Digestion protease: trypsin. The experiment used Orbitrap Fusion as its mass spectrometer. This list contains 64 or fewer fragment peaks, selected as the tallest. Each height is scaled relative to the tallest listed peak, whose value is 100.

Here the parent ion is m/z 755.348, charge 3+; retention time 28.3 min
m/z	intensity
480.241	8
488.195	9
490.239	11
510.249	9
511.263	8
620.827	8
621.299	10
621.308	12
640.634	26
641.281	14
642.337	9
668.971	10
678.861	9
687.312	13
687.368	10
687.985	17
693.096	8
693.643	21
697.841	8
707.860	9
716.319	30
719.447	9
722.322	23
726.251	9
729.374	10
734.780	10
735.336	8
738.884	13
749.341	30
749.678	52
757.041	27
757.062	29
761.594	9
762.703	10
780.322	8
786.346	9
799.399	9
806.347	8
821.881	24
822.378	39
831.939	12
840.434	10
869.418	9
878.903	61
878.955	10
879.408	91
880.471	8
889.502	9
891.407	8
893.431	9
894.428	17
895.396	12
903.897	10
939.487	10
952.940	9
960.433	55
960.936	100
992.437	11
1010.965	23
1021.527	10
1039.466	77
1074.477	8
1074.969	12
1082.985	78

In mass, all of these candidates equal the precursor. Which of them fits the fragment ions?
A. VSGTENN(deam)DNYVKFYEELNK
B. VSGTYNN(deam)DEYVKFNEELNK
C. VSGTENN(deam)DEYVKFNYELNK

Option B.

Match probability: 85%
Runners-up: VSGTYN(deam)NDEYVKFNEELNK, probability 5%
Peak assignments, taking the likeliest candidate: 960.936: y15++ isotope | 879.408: y14++ isotope | 1082.985: y18++ | 1039.466: y17++ | 878.903: y14++ | 960.433: y15++ | 749.678: parent-NH3+++ | 822.378: y13++ isotope | 749.341: parent-H2O+++ | 821.881: y13++ | 722.322: y18+++ | 1010.965: y16++ | 1074.969: y18-NH3++ isotope | 1021.527: y8 | 893.431: y7 | 642.337: y10++ | 697.841: y11-H2O++ | 511.263: y8++ | 1074.477: y18-NH3++